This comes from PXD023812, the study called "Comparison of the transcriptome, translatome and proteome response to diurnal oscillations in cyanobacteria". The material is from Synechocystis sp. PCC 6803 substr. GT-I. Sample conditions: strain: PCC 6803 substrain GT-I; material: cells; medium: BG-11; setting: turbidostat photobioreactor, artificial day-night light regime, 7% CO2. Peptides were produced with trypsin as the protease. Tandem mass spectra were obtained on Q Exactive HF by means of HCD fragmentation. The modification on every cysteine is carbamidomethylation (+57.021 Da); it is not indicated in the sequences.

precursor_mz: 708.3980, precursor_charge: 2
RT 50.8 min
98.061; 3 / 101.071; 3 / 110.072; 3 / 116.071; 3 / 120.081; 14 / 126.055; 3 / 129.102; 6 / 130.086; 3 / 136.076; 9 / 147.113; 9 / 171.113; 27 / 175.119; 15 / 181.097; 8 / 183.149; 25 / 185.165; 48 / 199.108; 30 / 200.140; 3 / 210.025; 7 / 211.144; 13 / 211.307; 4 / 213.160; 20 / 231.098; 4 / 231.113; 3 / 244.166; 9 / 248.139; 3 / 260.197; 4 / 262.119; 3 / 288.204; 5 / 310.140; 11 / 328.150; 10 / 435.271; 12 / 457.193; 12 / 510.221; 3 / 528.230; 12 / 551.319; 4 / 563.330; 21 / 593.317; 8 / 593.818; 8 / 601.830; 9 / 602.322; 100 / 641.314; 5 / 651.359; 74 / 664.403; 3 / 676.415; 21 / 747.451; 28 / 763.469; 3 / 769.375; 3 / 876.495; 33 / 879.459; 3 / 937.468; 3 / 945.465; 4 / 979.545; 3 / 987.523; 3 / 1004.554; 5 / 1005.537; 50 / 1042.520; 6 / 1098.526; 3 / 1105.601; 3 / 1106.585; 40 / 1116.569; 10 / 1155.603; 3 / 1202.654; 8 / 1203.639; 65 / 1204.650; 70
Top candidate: IVPTQ(+0.98)EAIQFIR (near certain)
Modified residues: deamidation on Q5; Molecular formula: C65H106N16O19; Calculated mass: 1414.7820 Da; Precursor mass error: -0.4 ppm; Intensity explained: 72%; Backbone bonds with an ion: 10 of 11; Taxon: Synechocystis sp.; Precursor neutral mass: 1414.781 Da
Ion assignments: immonium Q = 101.071 | immonium F = 120.081 | internal PT-CO = 171.113 | y1 = 175.119 | internal PT-H2O = 181.097 | a2 = 185.165 | internal PT = 199.108 | b2 = 213.160 | internal TQ(+0.98) = 231.098 | y2 = 288.204 | internal PTQ(+0.98)-H2O = 310.140 | internal PTQ(+0.98) = 328.150 | y3 = 435.271 | internal PTQ(+0.98)E = 457.193 | internal PTQ(+0.98)EA = 528.230 | y4 = 563.330 | y10-H2O 2+ = 593.317 | y10-H2O 2+ iso1 = 593.818 | y10 2+ = 602.322 | internal PTQ(+0.98)EAI = 641.314 | y5 = 676.415 | y6 = 747.451 | y7 = 876.495 | y8-H2O = 987.523 | y8 = 1005.537 | y9 = 1106.585 | y10 = 1203.639 | y10 iso1 = 1204.650